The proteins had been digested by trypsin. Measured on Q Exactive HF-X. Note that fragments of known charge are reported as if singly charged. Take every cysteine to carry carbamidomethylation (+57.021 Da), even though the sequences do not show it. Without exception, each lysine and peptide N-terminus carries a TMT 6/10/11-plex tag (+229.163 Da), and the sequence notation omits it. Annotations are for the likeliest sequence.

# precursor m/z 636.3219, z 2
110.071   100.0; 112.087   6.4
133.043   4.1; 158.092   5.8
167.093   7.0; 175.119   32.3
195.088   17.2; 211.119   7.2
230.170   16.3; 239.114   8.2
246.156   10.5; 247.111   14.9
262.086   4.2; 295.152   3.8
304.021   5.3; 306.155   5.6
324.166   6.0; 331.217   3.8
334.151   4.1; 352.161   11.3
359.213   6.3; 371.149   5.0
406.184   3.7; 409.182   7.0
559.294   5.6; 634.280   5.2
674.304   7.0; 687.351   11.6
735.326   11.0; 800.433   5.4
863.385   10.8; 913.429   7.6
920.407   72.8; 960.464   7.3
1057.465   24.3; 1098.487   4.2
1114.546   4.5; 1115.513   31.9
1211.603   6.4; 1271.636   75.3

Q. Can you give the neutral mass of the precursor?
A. Neutral mass: 1270.629 Da; formula: (m/z − 1.00728) × 2.

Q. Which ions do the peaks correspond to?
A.
ion	m/z
y1	175.119
y7	913.429
b1	359.213
b3	559.294
b4	687.351
b5	800.433
b6	960.464
y1-NH3	158.092
y2-NH3	295.152
a1	331.217
parent	1271.636
H immonium	110.071
R-NH3 immonium	112.087
C(cam) immonium	133.043
whole tag	230.170

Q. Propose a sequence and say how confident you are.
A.
1. EAEQLCHR	99%

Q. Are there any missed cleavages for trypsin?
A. Count: 0.

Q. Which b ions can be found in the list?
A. b1, b3, b4, b5 and b6.